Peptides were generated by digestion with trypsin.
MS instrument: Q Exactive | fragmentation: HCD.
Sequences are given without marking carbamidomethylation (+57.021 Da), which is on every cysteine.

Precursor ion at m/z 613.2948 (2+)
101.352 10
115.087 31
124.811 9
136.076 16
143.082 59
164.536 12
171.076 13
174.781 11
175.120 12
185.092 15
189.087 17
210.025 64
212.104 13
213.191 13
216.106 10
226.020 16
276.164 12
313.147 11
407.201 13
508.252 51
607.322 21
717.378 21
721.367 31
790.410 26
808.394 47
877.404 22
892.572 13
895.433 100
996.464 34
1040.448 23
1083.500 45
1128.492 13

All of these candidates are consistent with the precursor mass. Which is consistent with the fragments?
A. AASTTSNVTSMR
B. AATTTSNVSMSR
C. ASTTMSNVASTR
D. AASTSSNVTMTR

Option: D; peptide: AASTSSNVTMTR.

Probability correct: 99%
Interpreted peaks: [(175.120, "y1"), (276.164, "y2"), (407.201, "y3"), (508.252, "y4"), (607.322, "y5"), (721.367, "y6"), (808.394, "y7"), (895.433, "y8"), (996.464, "y9"), (1083.500, "y10"), (143.082, "b2"), (877.404, "y8-H2O"), (212.104, "b3-H2O"), (313.147, "b4-H2O"), (115.087, "a2"), (171.076, "int ST-H2O"), (189.087, "int ST")]